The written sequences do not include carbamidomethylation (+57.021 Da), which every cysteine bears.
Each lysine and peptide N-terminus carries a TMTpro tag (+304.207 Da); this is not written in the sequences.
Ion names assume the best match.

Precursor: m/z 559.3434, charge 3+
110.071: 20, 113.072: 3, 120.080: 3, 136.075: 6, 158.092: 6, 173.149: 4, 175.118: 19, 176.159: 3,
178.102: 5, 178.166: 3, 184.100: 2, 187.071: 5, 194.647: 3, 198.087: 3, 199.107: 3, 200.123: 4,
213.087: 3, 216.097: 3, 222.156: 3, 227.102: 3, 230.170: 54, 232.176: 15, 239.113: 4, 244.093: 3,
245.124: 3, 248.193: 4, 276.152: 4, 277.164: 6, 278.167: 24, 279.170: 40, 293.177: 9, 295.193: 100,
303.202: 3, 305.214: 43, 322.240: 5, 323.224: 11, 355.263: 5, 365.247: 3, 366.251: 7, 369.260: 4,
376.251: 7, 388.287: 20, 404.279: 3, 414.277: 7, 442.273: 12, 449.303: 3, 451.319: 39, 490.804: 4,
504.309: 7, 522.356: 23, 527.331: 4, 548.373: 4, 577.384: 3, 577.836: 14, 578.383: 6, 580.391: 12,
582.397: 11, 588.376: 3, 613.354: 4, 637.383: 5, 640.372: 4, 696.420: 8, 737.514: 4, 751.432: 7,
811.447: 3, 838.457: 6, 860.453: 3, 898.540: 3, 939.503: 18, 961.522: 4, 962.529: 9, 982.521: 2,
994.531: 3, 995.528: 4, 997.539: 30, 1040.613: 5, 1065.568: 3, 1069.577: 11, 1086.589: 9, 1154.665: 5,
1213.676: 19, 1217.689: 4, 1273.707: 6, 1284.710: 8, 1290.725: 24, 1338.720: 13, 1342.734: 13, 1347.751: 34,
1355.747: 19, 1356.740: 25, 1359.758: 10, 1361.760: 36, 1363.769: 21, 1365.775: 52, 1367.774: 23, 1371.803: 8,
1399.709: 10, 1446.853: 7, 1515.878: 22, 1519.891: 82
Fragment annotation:
451.319 y1
522.356 y2
637.383 y3
751.432 y4
838.457 y5
939.503 y6
737.514 b1
369.260 b1²⁺
1154.665 b5
577.836 b5²⁺
613.354 b6²⁺
305.214 cleaved tag
Proposed peptides:
- KTSNDAK	90%
Modifications: only the fixed ones
Formula: C54[13C]21H129N13[15N]6O22
Theoretical neutral mass: 1675.0086 Da
Share of listed intensity explained: 14%
Backbone bonds with an ion: 6 of 6
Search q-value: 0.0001

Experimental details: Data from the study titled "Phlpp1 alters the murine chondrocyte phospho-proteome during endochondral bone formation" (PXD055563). Derived from Mus musculus. The sample: material: chondrocytes; extract: total protein (unenriched); fraction: 12. Digestion protease: trypsin. Source instrument: Orbitrap Fusion Lumos.